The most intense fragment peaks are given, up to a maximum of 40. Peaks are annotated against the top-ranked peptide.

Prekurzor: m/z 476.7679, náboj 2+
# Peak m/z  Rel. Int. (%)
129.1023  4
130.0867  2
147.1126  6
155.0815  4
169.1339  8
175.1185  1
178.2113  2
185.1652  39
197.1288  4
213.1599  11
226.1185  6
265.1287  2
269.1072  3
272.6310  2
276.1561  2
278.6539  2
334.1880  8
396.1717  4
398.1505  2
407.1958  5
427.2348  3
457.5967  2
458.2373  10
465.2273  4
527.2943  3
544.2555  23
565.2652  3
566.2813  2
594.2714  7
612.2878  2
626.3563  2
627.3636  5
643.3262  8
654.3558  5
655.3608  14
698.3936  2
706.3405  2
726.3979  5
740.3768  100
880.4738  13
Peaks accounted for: [(147.1126, "y1 +K"), (276.1561, "y2 +E"), (407.1958, "y3 +M"), (544.2555, "y4 +H"), (272.6310, "y4^2+"), (643.3262, "y5 +V"), (740.3768, "y6 +P"), (427.2348, "y7^2+ +L"), (213.1599, "b2 +VL"), (129.1023, "y1-H2O"), (130.0867, "y1-NH3"), (185.1652, "a2"), (169.1339, "PV-CO internal"), (197.1288, "PV internal"), (269.1072, "HM internal"), (334.1880, "PVH internal"), (398.1505, "HME internal"), (465.2273, "PVHM internal"), (594.2714, "PVHME internal")]
Top hit: VLPVHMEK
Conf.: high, 99%
Could also be: none
Modifications: none | Calculated monoisotopic mass: 951.5212 Da | Protein match: Uncharacterized protein LOC113494126 isoform X1 (LOC113494126, A0A7E5VIJ3) | Species: Trichoplusia ni

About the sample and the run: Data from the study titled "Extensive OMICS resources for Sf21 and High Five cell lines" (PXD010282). Species listed for the study: Spodoptera frugiperda and Trichoplusia ni. Experimental condition: strain: High Five; material: cells; extract: tryptic peptides, high pH reversed-phase prefractionated; method: MaxQuant Andromeda peak list, HCD FTMS. Digest: trypsin. Peaks come from MaxQuant's processed lists, in which most multiply charged fragments are given as 1+.